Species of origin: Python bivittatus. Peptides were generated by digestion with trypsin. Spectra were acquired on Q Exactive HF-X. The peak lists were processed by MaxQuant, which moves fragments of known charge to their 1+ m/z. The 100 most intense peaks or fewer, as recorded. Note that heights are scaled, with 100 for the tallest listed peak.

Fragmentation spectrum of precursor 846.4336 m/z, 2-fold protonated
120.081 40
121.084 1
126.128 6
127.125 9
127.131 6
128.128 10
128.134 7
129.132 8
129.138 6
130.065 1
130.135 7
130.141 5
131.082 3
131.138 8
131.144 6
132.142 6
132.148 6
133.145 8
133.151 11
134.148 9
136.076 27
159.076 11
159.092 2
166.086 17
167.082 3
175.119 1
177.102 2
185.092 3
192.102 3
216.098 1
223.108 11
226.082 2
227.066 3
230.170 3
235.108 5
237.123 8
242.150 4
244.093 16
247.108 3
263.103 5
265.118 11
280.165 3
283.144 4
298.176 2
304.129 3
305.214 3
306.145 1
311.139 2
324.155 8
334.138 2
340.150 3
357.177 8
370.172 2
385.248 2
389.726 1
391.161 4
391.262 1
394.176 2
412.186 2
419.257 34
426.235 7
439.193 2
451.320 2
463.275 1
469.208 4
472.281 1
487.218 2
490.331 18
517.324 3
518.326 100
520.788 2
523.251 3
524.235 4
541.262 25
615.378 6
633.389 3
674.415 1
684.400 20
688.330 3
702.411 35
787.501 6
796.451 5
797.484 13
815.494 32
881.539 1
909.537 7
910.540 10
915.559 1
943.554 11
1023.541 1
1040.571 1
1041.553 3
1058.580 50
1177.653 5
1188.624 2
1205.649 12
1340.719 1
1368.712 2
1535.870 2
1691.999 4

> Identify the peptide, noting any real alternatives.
{"[TMTpro]-NVPSLQDFYTGF": "99%"}

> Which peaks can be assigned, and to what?
120.081 Imm-F, 121.084 Imm-F 13C, 126.128 reporter, 127.125 reporter, 127.131 reporter, 128.128 reporter, 128.134 reporter, 129.132 reporter, 129.138 reporter, 130.135 reporter, 130.141 reporter, 131.082 int. TG-CO, 131.138 reporter, 131.144 reporter, 132.142 reporter, 132.148 reporter, 133.145 reporter, 133.151 reporter, 134.148 reporter, 136.076 Imm-Y, 159.076 int. TG, 166.086 y1+, 167.082 int. PS-H2O, 185.092 int. PS, 216.098 int. QD-CO, 223.108 y2+, 235.108 int. DF-CO, 237.123 int. YT-CO, 242.150 int. LQ, 244.093 int. QD, 247.108 int. YT-H2O, 263.103 int. DF, 265.118 int. YT, 280.165 int. PSL-H2O, 283.144 int. FY-CO, 298.176 int. PSL, 305.214 whole tag, 306.145 y3-H2O+, 311.139 int. FY, 324.155 y3+, 357.177 int. LQD, 391.161 int. QDF, 391.262 a1+, 394.176 int. FYT-H2O, 412.186 int. FYT, 419.257 b1+, 426.235 int. PSLQ, 469.208 y4-H2O+, 487.218 y4+, 490.331 a2+, 518.326 b2+, 541.262 int. PSLQD, 615.378 b3+, 674.415 a4+, 684.400 b4-H2O+, 688.330 int. PSLQDF, 702.411 b4+, 787.501 a5+, 797.484 b5-H2O+, 815.494 b5+, 915.559 a6+, 943.554 b6+, 1040.571 b7-H2O+, 1041.553 b7-NH3+, 1058.580 b7+, 1177.653 a8+, 1188.624 b8-NH3+, 1205.649 b8+, 1340.719 a9+, 1368.712 b9+

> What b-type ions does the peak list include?
b1, b2, b3, b4, b5, b6, b7, b8 and b9.